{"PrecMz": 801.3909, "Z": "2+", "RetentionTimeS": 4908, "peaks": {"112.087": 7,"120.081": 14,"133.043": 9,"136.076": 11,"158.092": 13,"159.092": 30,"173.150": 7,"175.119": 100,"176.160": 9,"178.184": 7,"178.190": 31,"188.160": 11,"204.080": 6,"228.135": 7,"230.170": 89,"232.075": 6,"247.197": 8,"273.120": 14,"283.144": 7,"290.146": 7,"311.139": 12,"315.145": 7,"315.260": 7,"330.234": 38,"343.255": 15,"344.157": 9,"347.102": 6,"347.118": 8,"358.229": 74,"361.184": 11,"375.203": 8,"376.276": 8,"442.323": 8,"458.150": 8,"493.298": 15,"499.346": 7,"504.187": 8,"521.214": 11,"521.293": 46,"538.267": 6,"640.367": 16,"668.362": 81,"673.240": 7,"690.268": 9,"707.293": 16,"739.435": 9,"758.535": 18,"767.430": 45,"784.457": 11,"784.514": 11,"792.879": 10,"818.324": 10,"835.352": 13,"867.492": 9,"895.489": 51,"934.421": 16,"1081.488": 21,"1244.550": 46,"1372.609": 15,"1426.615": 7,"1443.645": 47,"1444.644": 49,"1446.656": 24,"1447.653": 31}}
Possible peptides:
- (+229.16)-QYFVQWC(+57.02)ADR	high
Formula: C70[13C]4H105N18[15N]O19S; Mass error: +0.8 ppm; Matched intensity: 73%; Backbone bonds with an ion: 9 of 9; Protein: Deoxynucleoside triphosphate triphosphohydrolase SAMHD1 (SAMHD1, Q9Y3Z3); Position in protein: 567-576; Order taken from the database: none
Identified fragments: y1 (175.119), y2 (290.146), y3 (361.184), y4 (521.214), y5 (707.293), y6 (835.352), y7 (934.421), y8 (1081.488), y9 (1244.550), b1 (358.229), b2 (521.293), b3 (668.362), b4 (767.430), b5 (895.489), y1-17 (158.092), y2-17 (273.120), y3-17 (344.157), y4-17 (504.187), y5-17 (690.268), y6-17 (818.324), a1 (330.234), a2 (493.298), a3 (640.367), a4 (739.435), a5 (867.492), precursor-17^2 (792.879), internal-C(+57.02)A-28 (204.080), internal-VQ (228.135), internal-C(+57.02)A (232.075), internal-YF-28 (283.144), internal-YF (311.139), internal-QW (315.145), internal-C(+57.02)AD (347.102), internal-WC(+57.02) (347.118), internal-FVQ (375.203), internal-YFVQ (538.267), imm. R-17 (112.087), imm. F (120.081), imm. C(cam) (133.043), imm. Y (136.076), imm. W (159.092), cleaved tag (230.170)

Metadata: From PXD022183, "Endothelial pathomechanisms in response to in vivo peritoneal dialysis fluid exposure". The sample is from Homo sapiens. The digest was prepared with trypsin. The instrument in this experiment was Q Exactive; ions were fragmented by HCD.